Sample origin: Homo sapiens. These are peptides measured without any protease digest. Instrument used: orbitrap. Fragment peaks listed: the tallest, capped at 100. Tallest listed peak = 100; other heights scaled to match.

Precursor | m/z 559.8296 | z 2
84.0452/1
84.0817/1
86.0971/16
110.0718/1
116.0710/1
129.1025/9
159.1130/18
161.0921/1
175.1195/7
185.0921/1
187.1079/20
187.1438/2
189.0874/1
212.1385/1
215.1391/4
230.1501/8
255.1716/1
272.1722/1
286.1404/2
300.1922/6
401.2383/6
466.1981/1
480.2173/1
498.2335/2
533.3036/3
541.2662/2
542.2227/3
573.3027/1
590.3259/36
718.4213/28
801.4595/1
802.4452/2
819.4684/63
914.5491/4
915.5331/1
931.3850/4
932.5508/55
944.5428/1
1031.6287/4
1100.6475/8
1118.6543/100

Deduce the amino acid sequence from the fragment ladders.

The precursor's neutral mass is 1117.645 Da, given m/z 559.8296 and charge 2+.

The y ions, taken from the C-terminus, build up from water plus a proton (19.018):
y1 175.1195: +156.1017 = R
y 533.3036: +358.1841 = an unassigned stretch
y 590.3259: +57.0223 = G
y 718.4213: +128.0954 = K
y 819.4684: +101.0471 = T
y 932.5508: +113.0824 = L/I
y 1031.6287: +99.0779 = V
Beyond the last y ion, up to the whole peptide (MH+): 87.02 = S

b ladder as read from the N-terminus, with a proton (1.007) as the base:
b2 187.1079: +186.1006 = a gap consistent with S + V
b3 300.1922: +113.0843 = L/I
b4 401.2383: +101.0461 = T
b 944.5428: +543.3045 = an unassigned stretch
Going from the last b ion to the whole peptide (MH+ minus water): 156.10 = R

Reading, N- to C-terminus: SVLTKG(358.1841 Da)R (unresolved stretches are given as masses). Each L may be isoleucine.

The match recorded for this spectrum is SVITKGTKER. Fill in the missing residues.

TKE accounts for the 358.1841 gap (calc. 358.185).
Calculated mass 1117.646 Da; observed 1117.645 Da.

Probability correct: 0.99
Labelled peaks: 175.1195 is y1, 533.3036 is y4, 590.3259 is y5, 718.4213 is y6, 819.4684 is y7, 932.5508 is y8, 1031.6287 is y9, 187.1079 is b2, 300.1922 is b3, 401.2383 is b4, 944.5428 is b9, 573.3027 is y5-NH3, 801.4595 is y7-H2O, 802.4452 is y7-NH3, 914.5491 is y8-H2O, 915.5331 is y8-NH3, 159.1130 is a2, 1118.6543 is parent, 187.1438 is int IT-CO, 212.1385 is int TK-H2O, 215.1391 is int IT, 230.1501 is int TK, 84.0452 is Imm-E-H2O, 84.0817 is Imm-K-NH3, 86.0971 is Imm-L/I